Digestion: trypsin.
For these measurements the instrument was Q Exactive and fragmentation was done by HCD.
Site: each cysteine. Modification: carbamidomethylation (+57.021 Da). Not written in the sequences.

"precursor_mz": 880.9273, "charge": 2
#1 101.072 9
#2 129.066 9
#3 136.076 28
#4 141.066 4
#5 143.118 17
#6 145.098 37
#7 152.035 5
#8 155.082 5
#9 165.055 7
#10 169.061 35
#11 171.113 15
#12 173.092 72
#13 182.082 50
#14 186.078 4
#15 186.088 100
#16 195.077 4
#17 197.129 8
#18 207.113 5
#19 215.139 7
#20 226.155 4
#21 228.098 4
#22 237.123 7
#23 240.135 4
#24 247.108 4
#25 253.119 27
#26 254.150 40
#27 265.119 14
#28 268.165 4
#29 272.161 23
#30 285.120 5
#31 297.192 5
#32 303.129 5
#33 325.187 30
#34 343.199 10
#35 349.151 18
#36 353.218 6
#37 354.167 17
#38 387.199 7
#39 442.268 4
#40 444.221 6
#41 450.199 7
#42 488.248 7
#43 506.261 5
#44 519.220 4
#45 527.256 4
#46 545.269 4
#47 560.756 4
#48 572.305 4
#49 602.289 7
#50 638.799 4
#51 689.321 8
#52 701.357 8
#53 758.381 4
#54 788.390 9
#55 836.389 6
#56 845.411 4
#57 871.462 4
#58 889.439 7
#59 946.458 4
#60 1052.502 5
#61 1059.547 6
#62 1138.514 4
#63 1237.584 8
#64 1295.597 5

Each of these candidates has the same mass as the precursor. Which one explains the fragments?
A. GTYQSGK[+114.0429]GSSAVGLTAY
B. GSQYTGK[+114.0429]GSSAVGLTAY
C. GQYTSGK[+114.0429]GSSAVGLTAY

C; GQYTSGK[+114.0429]GSSAVGLTAY.

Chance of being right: 0.99
Annotation: 101.072 = immonium Q, 136.076 = immonium Y, 143.118 = int(AV-CO), 145.098 = int(TA-CO), 155.082 = int(TA-H2O), 169.061 = b2-NH3, 171.113 = int(AV), 173.092 = int(TA), 182.082 = y1, 186.088 = b2, 197.129 = int(LT-H2O), 215.139 = int(LT), 237.123 = int(YT-CO), 247.108 = int(YT-H2O), 253.119 = y2, 254.150 = int(GLT-H2O), 265.119 = int(YT), 272.161 = int(GLT), 303.129 = int(GSSA), 343.199 = int(GLTA), 349.151 = b3, 354.167 = y3, 387.199 = int(SGK[+114.0429]), 444.221 = int(SGK[+114.0429]G), 450.199 = b4, 488.248 = int(TSGK[+114.0429]), 506.261 = y5-H2O, 519.220 = b5-H2O, 560.756 = b11-H2O++, 638.799 = b13-H2O++, 788.390 = y15++, 836.389 = b7, 1138.514 = b11, 1237.584 = b12